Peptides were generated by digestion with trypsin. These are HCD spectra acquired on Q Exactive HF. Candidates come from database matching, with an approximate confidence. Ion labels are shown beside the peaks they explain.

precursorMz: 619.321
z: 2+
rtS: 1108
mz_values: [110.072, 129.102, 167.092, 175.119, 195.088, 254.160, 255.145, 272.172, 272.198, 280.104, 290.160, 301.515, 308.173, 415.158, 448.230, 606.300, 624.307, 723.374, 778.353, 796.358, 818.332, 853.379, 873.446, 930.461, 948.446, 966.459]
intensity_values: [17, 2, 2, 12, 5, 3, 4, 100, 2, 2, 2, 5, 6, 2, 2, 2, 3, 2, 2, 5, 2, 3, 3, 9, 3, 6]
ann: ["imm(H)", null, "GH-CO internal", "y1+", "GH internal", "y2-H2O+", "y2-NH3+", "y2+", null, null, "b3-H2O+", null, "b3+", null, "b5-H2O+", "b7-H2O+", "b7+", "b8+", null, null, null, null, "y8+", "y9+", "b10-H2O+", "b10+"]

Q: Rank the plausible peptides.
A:
  IGHGTSAVQDPR: 99%

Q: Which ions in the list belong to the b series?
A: b3, b7, b8 and b10.

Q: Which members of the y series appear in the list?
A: y1, y2, y8 and y9.

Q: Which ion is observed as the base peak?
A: The ion observed at m/z 272.172 is y2+. It represents the last 2 residues (PR), charge 1+.

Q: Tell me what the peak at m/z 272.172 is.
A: m/z 272.172 is labelled y2+, which refers to the last 2 residues (PR), charge 1+.